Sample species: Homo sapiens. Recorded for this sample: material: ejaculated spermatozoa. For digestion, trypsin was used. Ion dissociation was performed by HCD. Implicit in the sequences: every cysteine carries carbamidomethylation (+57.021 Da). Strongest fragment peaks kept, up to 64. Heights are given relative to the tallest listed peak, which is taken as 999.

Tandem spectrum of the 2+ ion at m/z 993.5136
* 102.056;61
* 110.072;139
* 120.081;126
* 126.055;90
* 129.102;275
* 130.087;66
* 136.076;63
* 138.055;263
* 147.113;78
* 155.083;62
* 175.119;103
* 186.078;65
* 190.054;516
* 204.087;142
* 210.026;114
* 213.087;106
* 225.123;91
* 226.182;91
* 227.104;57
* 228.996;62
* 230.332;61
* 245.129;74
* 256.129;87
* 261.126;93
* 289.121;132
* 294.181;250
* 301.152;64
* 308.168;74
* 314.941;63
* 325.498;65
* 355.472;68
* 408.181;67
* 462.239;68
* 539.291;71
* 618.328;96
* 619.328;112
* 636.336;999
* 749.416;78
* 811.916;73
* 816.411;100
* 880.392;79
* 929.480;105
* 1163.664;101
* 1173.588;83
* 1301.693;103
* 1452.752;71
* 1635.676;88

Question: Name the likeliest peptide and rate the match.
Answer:
1. [Acetyl]-M[Oxidation]VSNPVHGLPFLPGTSFK (confident)

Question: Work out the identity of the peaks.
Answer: y6 (636.34), b1 (190.05), y1-H2O (129.10), y2 (294.18), H immonium (110.07), b2 (289.12), F immonium (120.08), b9-CH4SO (929.48), y6-H2O (618.33), a2 (261.13), b2-CH4SO (225.12), int(PGT) (256.13), b8 (880.39), y7 (749.42), y1 (147.11), int(PF) (245.13), y1-NH3 (130.09), int(VSN) (301.15), int(PG) (155.08)

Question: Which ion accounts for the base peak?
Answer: m/z 636.336 corresponds to y6, i.e. the last 6 residues (PGTSFK), charge 1+.

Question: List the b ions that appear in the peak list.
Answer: b1, b2 and b8.

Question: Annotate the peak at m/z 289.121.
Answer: Ion: b2. m/z: 289.121. Corresponds to the first 2 residues (MV), charge 1+.